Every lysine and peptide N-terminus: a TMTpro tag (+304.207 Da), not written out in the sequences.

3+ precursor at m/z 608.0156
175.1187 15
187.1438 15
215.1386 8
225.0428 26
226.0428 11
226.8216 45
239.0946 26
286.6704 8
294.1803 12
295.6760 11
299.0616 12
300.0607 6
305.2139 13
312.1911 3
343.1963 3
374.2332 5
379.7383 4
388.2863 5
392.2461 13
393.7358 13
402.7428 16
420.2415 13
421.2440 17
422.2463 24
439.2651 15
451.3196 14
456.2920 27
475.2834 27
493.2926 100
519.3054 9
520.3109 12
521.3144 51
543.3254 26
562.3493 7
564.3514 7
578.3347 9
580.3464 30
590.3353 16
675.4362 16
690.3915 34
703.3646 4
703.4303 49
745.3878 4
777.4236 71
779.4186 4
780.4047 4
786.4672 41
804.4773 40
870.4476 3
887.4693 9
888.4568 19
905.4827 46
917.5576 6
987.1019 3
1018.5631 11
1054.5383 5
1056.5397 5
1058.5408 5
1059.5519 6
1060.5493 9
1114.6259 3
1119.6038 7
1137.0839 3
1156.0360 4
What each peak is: y1 +R 175.1187, y4 +PAL 456.2920, y5 +S 543.3254, y6 +F 690.3915, y7 +S 777.4236, y8 +Q 905.4827, y9 +L 1018.5631, y10 +T 1119.6038, b1 +S 392.2461, b2 +T 493.2926, b4 +PI 703.4303, b5 +T 804.4773, b6 +L 917.5576, y4-NH3 439.2651, y8-H2O 887.4693, y8-NH3 888.4568, b2-H2O 475.2834, b5-H2O 786.4672, a3 562.3493, a4 675.4362, internal-IT-CO 187.1438, internal-IT 215.1386, internal-TPI-H2O 294.1803, internal-TPI 312.1911, internal-TLQ 343.1963, tag ion 305.2139
Suggested sequence: STPITLQSFSPALR
How sure: 0.99
Elemental formula: C76[13C]7H137N19[15N]2O24
Theoretical neutral mass: 1821.0321 Da
Intensity explained: 58%
Bonds covered: 10 of 13
Taxon: Bdellovibrio bacteriovorus
Observed mass: 1821.025 Da

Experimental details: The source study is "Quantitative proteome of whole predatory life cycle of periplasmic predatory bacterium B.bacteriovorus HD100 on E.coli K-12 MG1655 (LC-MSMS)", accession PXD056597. Taxonomy: Bdellovibrio bacteriovorus HD100. The sample: strain: HD100 and K-12 MG1655; material: cell pellet; genotype: wild type; medium: Ca/HEPES buffer. The sample was digested using trypsin. Acquired on Orbitrap Fusion Lumos.